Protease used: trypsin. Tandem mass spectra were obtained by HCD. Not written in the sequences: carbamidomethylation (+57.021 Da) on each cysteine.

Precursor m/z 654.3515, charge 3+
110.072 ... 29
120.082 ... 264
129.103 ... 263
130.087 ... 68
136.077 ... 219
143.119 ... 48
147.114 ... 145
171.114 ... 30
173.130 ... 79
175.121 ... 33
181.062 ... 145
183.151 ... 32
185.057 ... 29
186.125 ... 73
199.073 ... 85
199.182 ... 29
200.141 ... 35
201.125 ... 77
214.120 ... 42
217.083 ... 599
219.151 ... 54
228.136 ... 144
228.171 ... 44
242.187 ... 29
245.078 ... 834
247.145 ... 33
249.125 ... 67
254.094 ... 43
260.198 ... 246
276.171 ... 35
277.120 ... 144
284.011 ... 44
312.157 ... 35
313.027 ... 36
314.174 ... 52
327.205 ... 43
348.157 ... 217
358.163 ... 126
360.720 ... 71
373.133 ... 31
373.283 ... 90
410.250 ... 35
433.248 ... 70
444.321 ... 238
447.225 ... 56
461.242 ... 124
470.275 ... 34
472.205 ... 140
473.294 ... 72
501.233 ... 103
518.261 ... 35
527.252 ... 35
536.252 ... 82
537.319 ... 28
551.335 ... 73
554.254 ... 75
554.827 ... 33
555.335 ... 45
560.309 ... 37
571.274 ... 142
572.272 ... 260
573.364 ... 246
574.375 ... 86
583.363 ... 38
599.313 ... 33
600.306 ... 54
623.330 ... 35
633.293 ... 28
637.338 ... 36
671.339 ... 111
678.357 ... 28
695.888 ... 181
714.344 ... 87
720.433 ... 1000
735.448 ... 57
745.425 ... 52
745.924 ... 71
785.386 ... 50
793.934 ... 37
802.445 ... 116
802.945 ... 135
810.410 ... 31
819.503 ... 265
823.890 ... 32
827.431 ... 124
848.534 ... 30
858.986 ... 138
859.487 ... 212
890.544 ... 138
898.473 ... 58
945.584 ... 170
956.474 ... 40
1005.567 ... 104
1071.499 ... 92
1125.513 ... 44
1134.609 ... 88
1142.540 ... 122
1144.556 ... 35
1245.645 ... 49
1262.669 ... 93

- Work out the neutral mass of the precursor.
  1960.033 Da, from (m/z − 1.00728) × 3.

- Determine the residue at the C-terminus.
  Lysine [K].

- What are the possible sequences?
  DELNVKQEDAVFEAILK
Conf.: 0.99

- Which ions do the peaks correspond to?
  y1 = 147.114 | y2 = 260.198 | y3 = 373.283 | y4 = 444.321 | y5 = 573.364 | y6 = 720.433 | y6^2 = 360.720 | y7 = 819.503 | y8 = 890.544 | y9 = 1005.567 | y10 = 1134.609 | y11 = 1262.669 | y12^2 = 695.888 | y13^2 = 745.425 | y14^2 = 802.445 | y15^2 = 858.986 | b2 = 245.078 | b3 = 358.163 | b4 = 472.205 | b5 = 571.274 | b7 = 827.431 | b8 = 956.474 | b9 = 1071.499 | b9^2 = 536.252 | b10 = 1142.540 | y1-H2O = 129.103 | y1-NH3 = 130.087 | y2-H2O = 242.187 | y11-NH3 = 1245.645 | y11-NH3^2 = 623.330 | y14-NH3^2 = 793.934 | b5-NH3 = 554.254 | b7-NH3 = 810.410 | b9-H2O^2 = 527.252 | b10-NH3 = 1125.513 | a2 = 217.083 | internal AV-CO = 143.119 | internal AV = 171.114 | internal NV-CO = 186.125 | internal LN-CO = 200.141 | internal NV = 214.120 | internal VF-CO = 219.151 | internal LN = 228.136 | internal VK = 228.171 | internal VF = 247.145 | internal FE-CO = 249.125 | internal FE = 277.120 | internal EAI = 314.174 | internal LNV = 327.205 | internal FEA = 348.157 | internal AVFE = 447.225 | internal FEAI = 461.242 | internal NVKQ = 470.275 | internal KQED = 501.233 | F immonium = 120.082 | y13^2+i = 745.924 | y14^2+i = 802.945 | y15^2+i = 859.487